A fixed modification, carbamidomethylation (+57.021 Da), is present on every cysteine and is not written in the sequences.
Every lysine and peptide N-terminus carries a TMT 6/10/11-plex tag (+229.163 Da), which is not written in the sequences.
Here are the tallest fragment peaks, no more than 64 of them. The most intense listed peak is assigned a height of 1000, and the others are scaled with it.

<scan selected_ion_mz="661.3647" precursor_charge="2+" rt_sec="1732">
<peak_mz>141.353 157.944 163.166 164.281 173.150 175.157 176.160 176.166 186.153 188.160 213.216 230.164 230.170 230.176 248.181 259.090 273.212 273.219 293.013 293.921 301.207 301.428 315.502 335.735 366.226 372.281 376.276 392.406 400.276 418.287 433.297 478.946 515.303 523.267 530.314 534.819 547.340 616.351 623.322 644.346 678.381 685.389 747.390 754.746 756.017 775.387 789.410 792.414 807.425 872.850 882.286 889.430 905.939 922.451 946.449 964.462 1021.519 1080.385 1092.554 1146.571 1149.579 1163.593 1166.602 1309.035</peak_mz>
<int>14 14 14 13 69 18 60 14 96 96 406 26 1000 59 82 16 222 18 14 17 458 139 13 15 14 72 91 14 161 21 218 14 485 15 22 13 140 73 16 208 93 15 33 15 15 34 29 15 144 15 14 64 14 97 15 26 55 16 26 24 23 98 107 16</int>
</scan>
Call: AVDEMNGK
Match probability: 99%
Modified residues: only the fixed ones
Formula: C50[13C]8H98N12[15N]2O18S
Backbone bonds with an ion: 7 of 7
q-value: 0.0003
Measured neutral mass: 1320.715 Da
Fragment matches: 230.17 whole tag | 273.21 a1 | 301.21 b1 | 372.28 a2 | 376.28 y1 | 400.28 b2 | 433.30 y2 | 515.30 b3 | 530.31 y3-NH3 | 547.34 y3 | 616.35 a4 | 644.35 b4 | 678.38 y4 | 747.39 a5 | 775.39 b5 | 789.41 y5-H2O | 807.43 y5 | 889.43 b6 | 922.45 y6 | 946.45 b7 | 1021.52 y7

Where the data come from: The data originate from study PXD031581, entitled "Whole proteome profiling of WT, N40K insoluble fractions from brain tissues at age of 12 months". The biological material was derived from Mus musculus. Recorded for this sample: run type: fraction series; material: hippocampus; time: 12 months of age; extract: RIPA-insoluble fraction (8 M urea, 2% SDS); tmt mix: wild type and N40K transgenic; fraction: 32. Digestion of the proteins employed trypsin. MS/MS on Q Exactive HF, fragmentation by HCD.